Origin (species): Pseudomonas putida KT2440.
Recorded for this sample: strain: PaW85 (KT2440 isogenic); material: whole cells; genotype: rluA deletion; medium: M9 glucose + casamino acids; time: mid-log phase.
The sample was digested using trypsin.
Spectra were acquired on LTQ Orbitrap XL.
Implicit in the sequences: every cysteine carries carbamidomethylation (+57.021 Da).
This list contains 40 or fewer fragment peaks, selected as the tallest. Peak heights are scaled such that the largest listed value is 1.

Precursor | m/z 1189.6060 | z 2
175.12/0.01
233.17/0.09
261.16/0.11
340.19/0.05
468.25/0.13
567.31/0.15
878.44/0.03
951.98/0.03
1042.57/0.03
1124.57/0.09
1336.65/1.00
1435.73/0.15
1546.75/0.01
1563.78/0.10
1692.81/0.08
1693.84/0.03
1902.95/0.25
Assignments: y1 at 175.12, y7 at 878.44, y9 at 1124.57, y11 at 1336.65, y12 at 1435.73, y13 at 1563.78, y14 at 1692.81, y16 at 1902.95, y16^2+ at 951.98, b2 at 261.16, b9 at 1042.57, y13-NH3 at 1546.75, a2 at 233.17, internal-PLE at 340.19, internal-QPLE at 468.25, internal-PLEQV at 567.31
First choice: LFSQPLEQVPDFVFNEDVVR
Reliability: probable, 90%
Share of listed intensity explained: 99%
Bonds covered: 9 of 19
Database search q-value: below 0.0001
Protein match: Carboxy-S-adenosyl-L-methionine synthase (cmoA, Q88MX7)
Taxon: Pseudomonas putida
Residues whose order the peaks leave open: L1-F2, S3-Q4, P5-L6, P10-D11, F12-V13, F14-V19